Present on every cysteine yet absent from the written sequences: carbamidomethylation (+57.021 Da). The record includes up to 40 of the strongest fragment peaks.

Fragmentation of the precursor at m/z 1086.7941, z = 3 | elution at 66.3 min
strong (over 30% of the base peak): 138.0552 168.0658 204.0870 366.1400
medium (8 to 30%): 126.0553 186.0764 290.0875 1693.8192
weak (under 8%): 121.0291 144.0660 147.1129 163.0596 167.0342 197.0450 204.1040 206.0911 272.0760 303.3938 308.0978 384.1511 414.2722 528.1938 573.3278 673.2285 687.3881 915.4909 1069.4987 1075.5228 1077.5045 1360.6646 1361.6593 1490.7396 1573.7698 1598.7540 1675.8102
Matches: {"N(+1767.62)STLCDLCIGPLK": "90%"}
Mods: an N-glycan of composition HexNAc4Hex4NeuGc1 on N1
Elemental formula: C129H216N22O70S2
Precursor mass error: +4.4 ppm
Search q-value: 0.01
Observed mass: 3257.360 Da
Fragment ions: 147.1129 is y1 | 414.2722 is y4 | 687.3881 is y6 | 915.4909 is y8 | 1075.5228 is y9 | 138.0552 is oxonium HexNAc fragment | 144.0660 is oxonium HexNAc fragment | 168.0658 is oxonium HexNAc-2H2O | 186.0764 is oxonium HexNAc-H2O | 204.0870 is oxonium HexNAc | 290.0875 is oxonium NeuGc-H2O | 308.0978 is oxonium NeuGc | 366.1400 is oxonium HexHexNAc | 528.1938 is oxonium Hex2HexNAc | 1490.7396 is Y0 | 1693.8192 is Y1

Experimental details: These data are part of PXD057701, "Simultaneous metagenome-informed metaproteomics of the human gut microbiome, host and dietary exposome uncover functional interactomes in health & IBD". The study's record names Homo sapiens and Mus musculus. Digestion: trypsin. Fragmentation = HCD.